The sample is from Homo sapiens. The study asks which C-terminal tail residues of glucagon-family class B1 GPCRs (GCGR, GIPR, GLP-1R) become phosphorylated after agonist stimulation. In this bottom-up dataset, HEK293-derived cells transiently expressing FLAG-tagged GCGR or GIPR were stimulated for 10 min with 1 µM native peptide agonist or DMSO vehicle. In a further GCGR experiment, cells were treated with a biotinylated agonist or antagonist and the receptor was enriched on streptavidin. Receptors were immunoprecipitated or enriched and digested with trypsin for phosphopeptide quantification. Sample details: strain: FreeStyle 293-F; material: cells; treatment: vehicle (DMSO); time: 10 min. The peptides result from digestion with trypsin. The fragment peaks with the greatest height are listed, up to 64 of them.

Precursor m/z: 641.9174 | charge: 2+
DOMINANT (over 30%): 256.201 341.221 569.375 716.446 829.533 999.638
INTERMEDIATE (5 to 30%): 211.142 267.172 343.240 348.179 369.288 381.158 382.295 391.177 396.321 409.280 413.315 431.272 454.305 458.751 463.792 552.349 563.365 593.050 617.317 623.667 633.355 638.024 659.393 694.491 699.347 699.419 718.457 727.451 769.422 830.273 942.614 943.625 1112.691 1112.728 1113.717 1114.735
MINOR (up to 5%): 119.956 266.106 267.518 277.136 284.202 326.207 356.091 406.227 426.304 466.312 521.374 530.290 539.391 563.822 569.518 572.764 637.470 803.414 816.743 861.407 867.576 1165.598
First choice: (cam)-LLGLLFPLLAR - probable, 90%
Share of listed intensity explained: 60%; Backbone bonds with an ion: 6 of 10; Precursor neutral mass: 1281.820 Da
Peak labels:
- a(2), 256.201
- b(2), 284.202
- b(3), 341.221
- b(4), 454.305
- y(5)-NH3, 552.349
- y(5), 569.375
- y(6)-NH3, 699.419
- y(6), 716.446
- y(7), 829.533
- y(8), 942.614
- y(8)+i, 943.625
- y(9), 999.638
- y(10), 1112.728